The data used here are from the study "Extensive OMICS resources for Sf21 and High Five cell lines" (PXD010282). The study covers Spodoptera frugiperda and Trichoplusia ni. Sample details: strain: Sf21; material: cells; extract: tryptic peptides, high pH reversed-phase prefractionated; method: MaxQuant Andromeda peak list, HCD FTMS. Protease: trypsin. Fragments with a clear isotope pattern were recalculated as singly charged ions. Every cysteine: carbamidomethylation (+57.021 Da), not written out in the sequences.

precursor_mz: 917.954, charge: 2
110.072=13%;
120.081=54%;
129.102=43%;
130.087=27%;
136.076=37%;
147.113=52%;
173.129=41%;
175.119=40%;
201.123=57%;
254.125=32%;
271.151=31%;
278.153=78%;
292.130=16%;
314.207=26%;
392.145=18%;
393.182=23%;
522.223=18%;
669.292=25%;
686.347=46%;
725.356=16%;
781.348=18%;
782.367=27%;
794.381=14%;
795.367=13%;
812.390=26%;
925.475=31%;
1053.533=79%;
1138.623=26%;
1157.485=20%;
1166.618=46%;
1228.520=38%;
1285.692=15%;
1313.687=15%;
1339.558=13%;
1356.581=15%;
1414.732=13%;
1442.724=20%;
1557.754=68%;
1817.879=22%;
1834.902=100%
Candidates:
* NRPVEESLQLFEDMK - 0.99
Formula: C79H127N21O27S
Backbone bonds with an ion: 10 of 14
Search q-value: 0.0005
Residues the ladder does not order: N1-R2, P3-E6
Fragment matches:
m/z 1834.902: precursor
m/z 1053.533: b9
m/z 278.153: y2
m/z 1557.754: b13
m/z 201.123: int. SL
m/z 120.081: F immonium
m/z 147.113: y1
m/z 1166.618: b10
m/z 129.102: y1-H2O
m/z 173.129: int. SL-CO
m/z 254.125: b2-NH3
m/z 271.151: b2
m/z 925.475: b8
m/z 130.087: y1-NH3
m/z 1138.623: a10
m/z 812.390: b7
m/z 669.292: y5
m/z 393.182: y3
m/z 1442.724: b12
m/z 392.145: int. FED
m/z 522.223: y4
m/z 725.356: b6
m/z 1285.692: a11
m/z 1313.687: b11
m/z 794.381: b7-H2O
m/z 1414.732: a12
m/z 795.367: b7-NH3